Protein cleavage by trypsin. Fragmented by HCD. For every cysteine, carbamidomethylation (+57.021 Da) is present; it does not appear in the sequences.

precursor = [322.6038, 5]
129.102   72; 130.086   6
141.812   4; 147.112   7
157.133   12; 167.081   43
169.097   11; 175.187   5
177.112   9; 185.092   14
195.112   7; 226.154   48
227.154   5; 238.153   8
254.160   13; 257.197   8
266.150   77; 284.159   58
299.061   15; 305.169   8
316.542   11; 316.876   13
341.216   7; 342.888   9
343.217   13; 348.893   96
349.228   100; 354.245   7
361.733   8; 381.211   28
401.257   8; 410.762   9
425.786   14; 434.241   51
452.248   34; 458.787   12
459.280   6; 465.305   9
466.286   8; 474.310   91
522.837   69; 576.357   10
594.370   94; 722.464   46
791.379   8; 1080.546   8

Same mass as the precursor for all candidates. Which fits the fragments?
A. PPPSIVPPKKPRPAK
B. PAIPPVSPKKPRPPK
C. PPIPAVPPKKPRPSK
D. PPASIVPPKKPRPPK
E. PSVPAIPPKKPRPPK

Final answer: E, PSVPAIPPKKPRPPK. Matched b and y ions by option: 2 for A, 9 for B, 3 for C, 12 for D and 14 for E.

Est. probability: 0.99
Explained peaks:
| m/z | ion |
|---|---|
| 129.10 | y1-H2O |
| 130.09 | y1-NH3 |
| 147.11 | y1 |
| 167.08 | b2-H2O |
| 169.10 | int(PA) |
| 185.09 | b2 |
| 195.11 | int(PP) |
| 226.15 | y2-H2O |
| 254.16 | int(PR) |
| 257.20 | int(KK) |
| 266.15 | b3-H2O |
| 284.16 | b3 |
| 316.54 | y8^3 |
| 316.88 | y8^3 13C |
| 341.22 | y3 |
| 348.89 | y9^3 |
| 349.23 | y9^3 13C |
| 361.73 | y6^2 |
| 381.21 | b4 |
| 425.79 | y7^2 |
| 434.24 | b5-H2O |
| 452.25 | b5 |
| 474.31 | y8^2 |
| 522.84 | y9^2 |
| 594.37 | y5 |
| 722.46 | y6 |